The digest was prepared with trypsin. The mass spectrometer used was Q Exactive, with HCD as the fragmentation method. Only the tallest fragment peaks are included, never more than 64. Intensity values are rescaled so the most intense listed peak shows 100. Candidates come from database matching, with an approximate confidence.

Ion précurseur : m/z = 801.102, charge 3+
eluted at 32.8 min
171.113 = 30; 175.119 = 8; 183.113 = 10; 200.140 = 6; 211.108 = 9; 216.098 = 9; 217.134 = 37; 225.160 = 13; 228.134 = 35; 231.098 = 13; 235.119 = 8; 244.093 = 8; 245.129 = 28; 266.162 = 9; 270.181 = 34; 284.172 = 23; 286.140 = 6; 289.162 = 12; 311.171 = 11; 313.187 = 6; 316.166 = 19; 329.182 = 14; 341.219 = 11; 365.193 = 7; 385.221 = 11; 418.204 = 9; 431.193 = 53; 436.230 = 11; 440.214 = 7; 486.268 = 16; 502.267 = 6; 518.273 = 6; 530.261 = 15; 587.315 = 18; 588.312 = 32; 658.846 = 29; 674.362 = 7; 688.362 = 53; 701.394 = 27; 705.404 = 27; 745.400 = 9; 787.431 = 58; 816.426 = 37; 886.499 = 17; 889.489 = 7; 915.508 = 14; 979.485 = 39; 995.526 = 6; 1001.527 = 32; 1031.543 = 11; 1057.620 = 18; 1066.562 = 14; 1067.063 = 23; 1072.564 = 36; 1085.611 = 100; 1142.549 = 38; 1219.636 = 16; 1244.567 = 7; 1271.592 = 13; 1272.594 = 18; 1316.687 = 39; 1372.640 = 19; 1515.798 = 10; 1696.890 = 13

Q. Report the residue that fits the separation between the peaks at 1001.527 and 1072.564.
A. The interval measures 71.037 and matches alanine (A), residue mass 71.037.

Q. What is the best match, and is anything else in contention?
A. GLVAAGVHPSPVPFADVVTTTTHK
Confidence: 0.99

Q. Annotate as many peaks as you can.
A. 1085.611 -> b12; 787.431 -> y7; 431.193 -> internal PFAD; 688.362 -> y6; 1316.687 -> y12; 217.134 -> internal PF-28; 1072.564 -> y10; 228.134 -> internal AGV; 270.181 -> b3; 1001.527 -> y9; 171.113 -> b2; 658.846 -> y12^2; 245.129 -> internal PF; 705.404 -> b8; 284.172 -> y2; 1067.063 -> y21^2 M+1; 316.166 -> internal PFA; 1057.620 -> a12; 587.315 -> y5; 886.499 -> y8; 486.268 -> y4; 1219.636 -> y11; 530.261 -> internal PFADV; 1066.562 -> y21^2; 1696.890 -> y16; 385.221 -> y3; 341.219 -> b4; 1515.798 -> b16; 266.162 -> y2-18; 235.119 -> internal HP; 889.489 -> b10; 365.193 -> internal AGVH; 995.526 -> y19^2; 286.140 -> internal ADV

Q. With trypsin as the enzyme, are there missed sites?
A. None present.

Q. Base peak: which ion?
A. The annotation at m/z 1085.611 is b12, which stands for the first 12 residues (GLVAAGVHPSPV), charge 1+.

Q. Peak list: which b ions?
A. b2, b3, b4, b8, b10, b12 and b16.